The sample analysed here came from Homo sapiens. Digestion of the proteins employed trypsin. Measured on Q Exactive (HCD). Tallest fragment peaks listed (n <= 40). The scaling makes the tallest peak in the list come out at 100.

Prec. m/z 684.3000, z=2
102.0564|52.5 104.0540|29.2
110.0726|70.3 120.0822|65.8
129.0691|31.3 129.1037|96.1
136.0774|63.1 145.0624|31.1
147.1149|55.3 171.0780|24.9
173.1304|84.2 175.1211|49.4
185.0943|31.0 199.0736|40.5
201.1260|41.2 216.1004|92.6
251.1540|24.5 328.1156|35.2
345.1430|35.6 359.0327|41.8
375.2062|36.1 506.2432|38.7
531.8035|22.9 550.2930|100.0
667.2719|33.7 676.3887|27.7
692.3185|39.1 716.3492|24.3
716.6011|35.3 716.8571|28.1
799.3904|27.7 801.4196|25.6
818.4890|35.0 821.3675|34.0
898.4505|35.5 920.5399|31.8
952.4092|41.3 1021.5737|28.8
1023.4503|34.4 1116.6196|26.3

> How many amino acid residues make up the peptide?
It has 11 residues.

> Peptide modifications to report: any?
Nope.

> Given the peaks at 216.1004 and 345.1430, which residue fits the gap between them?
The peaks are 129.0426 apart, matching glutamate (E) with residue mass 129.0426.

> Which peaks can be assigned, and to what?
102.0564 is Imm-E, 104.0540 is Imm-M, 129.1037 is y1-H2O, 147.1149 is y1, 199.0736 is b2-NH3, 216.1004 is b2, 328.1156 is b3-NH3, 345.1430 is b3, 375.2062 is y3, 506.2432 is y4, 692.3185 is y5, 821.3675 is y6, 952.4092 is y7, 1023.4503 is y8

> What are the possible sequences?
TNEAMEWMNNK
Confidence: near certain, 99%

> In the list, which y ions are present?
y1, y3, y4, y5, y6, y7 and y8.